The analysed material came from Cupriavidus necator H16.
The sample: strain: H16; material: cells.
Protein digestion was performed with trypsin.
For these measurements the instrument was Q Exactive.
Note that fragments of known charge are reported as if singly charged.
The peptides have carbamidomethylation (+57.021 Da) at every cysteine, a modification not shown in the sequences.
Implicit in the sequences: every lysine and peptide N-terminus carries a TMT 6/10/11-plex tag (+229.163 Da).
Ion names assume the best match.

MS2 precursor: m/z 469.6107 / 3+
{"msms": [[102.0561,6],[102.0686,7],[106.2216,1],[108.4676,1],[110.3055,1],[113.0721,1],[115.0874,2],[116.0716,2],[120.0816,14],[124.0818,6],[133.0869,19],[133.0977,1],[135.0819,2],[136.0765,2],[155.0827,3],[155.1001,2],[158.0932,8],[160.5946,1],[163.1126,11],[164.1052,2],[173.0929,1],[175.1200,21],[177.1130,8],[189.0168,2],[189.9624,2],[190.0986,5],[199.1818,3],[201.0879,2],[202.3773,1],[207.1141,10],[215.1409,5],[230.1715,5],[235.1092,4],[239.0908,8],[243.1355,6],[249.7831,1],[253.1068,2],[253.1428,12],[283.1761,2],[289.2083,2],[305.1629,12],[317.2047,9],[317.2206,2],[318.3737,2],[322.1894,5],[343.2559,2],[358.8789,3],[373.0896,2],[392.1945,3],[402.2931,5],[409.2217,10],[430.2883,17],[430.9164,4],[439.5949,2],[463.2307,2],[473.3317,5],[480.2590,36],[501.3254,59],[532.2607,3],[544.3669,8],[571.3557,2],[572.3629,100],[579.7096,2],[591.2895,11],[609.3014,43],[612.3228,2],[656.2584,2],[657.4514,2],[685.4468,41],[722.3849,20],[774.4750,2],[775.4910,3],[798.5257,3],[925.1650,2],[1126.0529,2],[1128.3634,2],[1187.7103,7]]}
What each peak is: 102.06 imm. E; 120.08 imm. F; 158.09 y1-NH3; 173.09 internal EA-CO; 175.12 y1; 201.09 internal EA; 207.11 internal SF-CO; 215.14 internal LE-CO; 230.17 whole tag; 235.11 internal SF; 243.14 internal LE; 289.21 a1; 305.16 y2-NH3; 317.20 b1; 322.19 y2; 392.19 y3-NH3; 402.29 a2; 409.22 y3; 430.29 b2; 463.23 y4-NH3; 473.33 a3; 480.26 y4; 501.33 b3; 544.37 a4; 572.36 b4; 591.29 y5-H2O; 609.30 y5; 657.45 a5; 685.45 b5; 722.38 y6; 798.53 b6
Proposed peptide: SLAALLEASFR
Posterior probability: 99%
Molecular formula: C61[13C]4H108N15[15N]O18 | Monoisotopic mass: 1405.8132 Da | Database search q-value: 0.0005 | Source protein: Long-chain-fatty-acid--CoA ligase (fadD3, Q0K6K9) | Location: 24-34 | Residues the ladder does not order: none